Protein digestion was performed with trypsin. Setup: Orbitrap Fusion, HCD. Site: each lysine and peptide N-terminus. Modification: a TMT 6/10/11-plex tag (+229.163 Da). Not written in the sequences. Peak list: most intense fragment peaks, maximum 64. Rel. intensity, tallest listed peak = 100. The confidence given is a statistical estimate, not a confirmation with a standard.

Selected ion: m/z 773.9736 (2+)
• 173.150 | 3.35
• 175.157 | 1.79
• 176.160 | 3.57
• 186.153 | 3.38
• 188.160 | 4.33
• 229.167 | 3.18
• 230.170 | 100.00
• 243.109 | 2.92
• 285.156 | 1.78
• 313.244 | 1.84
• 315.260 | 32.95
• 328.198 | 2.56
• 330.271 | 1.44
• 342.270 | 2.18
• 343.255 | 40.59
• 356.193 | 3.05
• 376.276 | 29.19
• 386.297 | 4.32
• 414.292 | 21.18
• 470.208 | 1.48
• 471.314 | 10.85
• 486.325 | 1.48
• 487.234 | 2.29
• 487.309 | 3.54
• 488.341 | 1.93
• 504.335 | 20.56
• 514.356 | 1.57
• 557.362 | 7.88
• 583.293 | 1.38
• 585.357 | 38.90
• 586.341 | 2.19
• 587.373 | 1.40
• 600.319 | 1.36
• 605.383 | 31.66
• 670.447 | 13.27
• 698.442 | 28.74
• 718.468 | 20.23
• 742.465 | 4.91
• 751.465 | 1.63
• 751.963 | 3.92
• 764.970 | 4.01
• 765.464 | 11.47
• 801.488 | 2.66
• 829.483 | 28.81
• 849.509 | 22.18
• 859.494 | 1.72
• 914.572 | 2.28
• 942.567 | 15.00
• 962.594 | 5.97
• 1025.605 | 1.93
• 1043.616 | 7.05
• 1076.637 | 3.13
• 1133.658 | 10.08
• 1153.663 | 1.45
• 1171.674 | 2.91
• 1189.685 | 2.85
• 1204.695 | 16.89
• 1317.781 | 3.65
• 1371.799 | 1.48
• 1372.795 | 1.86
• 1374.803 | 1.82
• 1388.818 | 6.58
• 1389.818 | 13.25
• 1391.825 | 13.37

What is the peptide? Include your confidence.
* IAGNIMLTQK (99%)

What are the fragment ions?
230.170 [intact tag]; 343.255 [b1]; 585.357 [b4]; 315.260 [a1]; 605.383 [y3]; 376.276 [y1]; 829.483 [b6]; 698.442 [b5]; 849.509 [y5]; 414.292 [b2]; 504.335 [y2]; 718.468 [y4]; 1204.695 [y9]; 942.567 [b7]; 670.447 [a5]; 765.464 [precursor-NH3++]; 471.314 [b3]; 1133.658 [y8]; 557.362 [a4]; 1043.616 [b8]; 962.594 [y6]; 386.297 [a2]; 764.970 [precursor-H2O++]; 487.309 [y2-NH3]; 1076.637 [y7]; 356.193 [int. AGNI]; 243.109 [int. AGN]; 1171.674 [b9]; 801.488 [a6]; 914.572 [a7]; 1025.605 [b8-H2O]; 285.156 [int. GNI]; 486.325 [y2-H2O]; 1153.663 [b9-H2O]; 587.373 [y3-H2O]

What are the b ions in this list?
b1, b2, b3, b4, b5, b6, b7, b8 and b9.

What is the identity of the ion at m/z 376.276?
What appears at m/z 376.276 is y1, namely the last residue (K), charge 1+.

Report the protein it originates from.
GEO07753p1 (Dmel\CG11151, Q9VY92), residues 95 to 104.

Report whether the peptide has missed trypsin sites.
No missed cleavages.